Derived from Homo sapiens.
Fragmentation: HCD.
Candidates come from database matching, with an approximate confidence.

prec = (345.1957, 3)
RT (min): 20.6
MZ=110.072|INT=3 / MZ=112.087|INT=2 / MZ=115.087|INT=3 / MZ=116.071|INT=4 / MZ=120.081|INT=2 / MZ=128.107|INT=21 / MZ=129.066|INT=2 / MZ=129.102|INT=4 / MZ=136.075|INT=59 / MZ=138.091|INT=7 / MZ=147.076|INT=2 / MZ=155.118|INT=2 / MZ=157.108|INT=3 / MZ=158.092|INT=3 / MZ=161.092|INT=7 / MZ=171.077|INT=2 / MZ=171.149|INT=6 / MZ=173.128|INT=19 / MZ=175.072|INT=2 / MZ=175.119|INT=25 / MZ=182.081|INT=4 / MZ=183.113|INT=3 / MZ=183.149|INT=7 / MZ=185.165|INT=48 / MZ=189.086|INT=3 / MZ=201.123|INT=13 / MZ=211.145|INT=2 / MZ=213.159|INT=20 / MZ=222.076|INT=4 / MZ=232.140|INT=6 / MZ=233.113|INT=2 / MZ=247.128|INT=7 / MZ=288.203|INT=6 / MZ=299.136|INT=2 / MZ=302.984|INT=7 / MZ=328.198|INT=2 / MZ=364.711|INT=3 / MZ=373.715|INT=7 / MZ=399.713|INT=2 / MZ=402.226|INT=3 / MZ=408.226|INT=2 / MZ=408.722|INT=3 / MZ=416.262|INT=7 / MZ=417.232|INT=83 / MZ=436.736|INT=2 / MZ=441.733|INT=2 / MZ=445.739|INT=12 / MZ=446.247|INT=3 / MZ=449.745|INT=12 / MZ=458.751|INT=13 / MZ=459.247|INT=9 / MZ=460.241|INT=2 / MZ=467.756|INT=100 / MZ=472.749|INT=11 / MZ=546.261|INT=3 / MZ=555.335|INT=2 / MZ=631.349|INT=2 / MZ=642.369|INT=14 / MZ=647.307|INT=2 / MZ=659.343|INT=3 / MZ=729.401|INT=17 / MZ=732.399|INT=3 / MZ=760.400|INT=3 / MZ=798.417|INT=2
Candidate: VTSSSRQIR 99%
Molecular formula: C41H76N16O15
Calculated mass: 1032.5676 Da
Cleavages seen: 6 of 8
Taxon: Homo sapiens
Ions assigned: imm(R-NH3) = 112.09 | internal-SS-CO = 147.08 | y1-H2O = 157.11 | y1-NH3 = 158.09 | internal-TS-CO = 161.09 | internal-TS-H2O = 171.08 | a2 = 173.13 | internal-SS = 175.07 | y1 = 175.12 | b2-H2O = 183.11 | internal-TS = 189.09 | b2 = 201.12 | y2 = 288.20 | y6-H2O²⁺ = 364.71 | y6²⁺ = 373.72 | y7-H2O²⁺ = 408.23 | y7-NH3²⁺ = 408.72 | y3 = 416.26 | y7²⁺ = 417.23 | y8-H2O²⁺ = 458.75 | y8-NH3²⁺ = 459.25 | y8²⁺ = 467.76 | y4-NH3 = 555.34 | y5-NH3 = 642.37 | y6-NH3 = 729.40